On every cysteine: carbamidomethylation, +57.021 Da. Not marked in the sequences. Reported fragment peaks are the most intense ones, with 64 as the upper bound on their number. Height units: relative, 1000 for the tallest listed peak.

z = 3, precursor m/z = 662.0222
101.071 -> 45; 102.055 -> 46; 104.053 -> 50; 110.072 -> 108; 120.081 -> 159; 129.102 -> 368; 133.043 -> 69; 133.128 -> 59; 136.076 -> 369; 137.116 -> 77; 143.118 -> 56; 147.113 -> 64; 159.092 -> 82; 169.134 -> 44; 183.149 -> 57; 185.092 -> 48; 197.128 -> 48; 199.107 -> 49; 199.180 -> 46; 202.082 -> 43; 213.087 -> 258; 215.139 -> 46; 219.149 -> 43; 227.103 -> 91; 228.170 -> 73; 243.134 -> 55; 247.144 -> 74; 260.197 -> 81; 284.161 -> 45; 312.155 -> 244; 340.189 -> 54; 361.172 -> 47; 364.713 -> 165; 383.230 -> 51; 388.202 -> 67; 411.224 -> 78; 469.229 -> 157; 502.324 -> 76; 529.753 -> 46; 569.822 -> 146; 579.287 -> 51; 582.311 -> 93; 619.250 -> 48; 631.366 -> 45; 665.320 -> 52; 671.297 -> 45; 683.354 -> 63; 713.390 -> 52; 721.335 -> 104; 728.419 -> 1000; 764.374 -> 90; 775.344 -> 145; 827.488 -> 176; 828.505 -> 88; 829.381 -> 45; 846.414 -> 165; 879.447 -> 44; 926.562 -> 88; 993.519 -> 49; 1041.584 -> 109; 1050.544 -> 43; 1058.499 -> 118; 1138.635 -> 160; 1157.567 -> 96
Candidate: VKCPPTYPDVVPEIELK, 99%
Modified residues: only the fixed ones; Molecular formula: C91H146N20O27S; Error: +3.1 ppm; Protein: eIF-2-alpha kinase GCN2 (EIF2AK4, Q9P2K8); Position in protein: 77-93; Observed mass: 1983.045 Da; Order taken from the database: V1-K2, I14-E15
Labelled peaks:
ion	m/z
y6	728.419
Imm-Y	136.076
y1-H2O	129.102
internal-PD	213.087
internal-PDV	312.155
y7	827.488
y6++	364.713
b7	846.414
y10	1138.635
internal-PEIE	469.229
y10++	569.822
b9	1058.499
y9	1041.584
b10	1157.567
b5	582.311
internal-PE	227.103
y8	926.562
y2	260.197
internal-PDVV	411.224
y4	502.324
b2	228.170
Imm-C(cam)	133.043
b3	388.202
y1	147.113
b6	683.354
b4++	243.134
internal-PEI	340.189
b10++	579.287
internal-PT	199.107
internal-PD-CO	185.092
internal-VP	197.128
Imm-E	102.055
b9++	529.753
y5	631.366
internal-VP-CO	169.134

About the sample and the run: The analysed material came from Homo sapiens. Sample details: extract: whole proteome; method: triplex SILAC (light/medium/heavy), basic reversed-phase fractionation, Q Exactive; silac mix: light lenalidomide 1 uM, medium lenalidomide 10 uM, heavy DMSO; fraction: 04. The digest was prepared with trypsin. Fragmentation = HCD.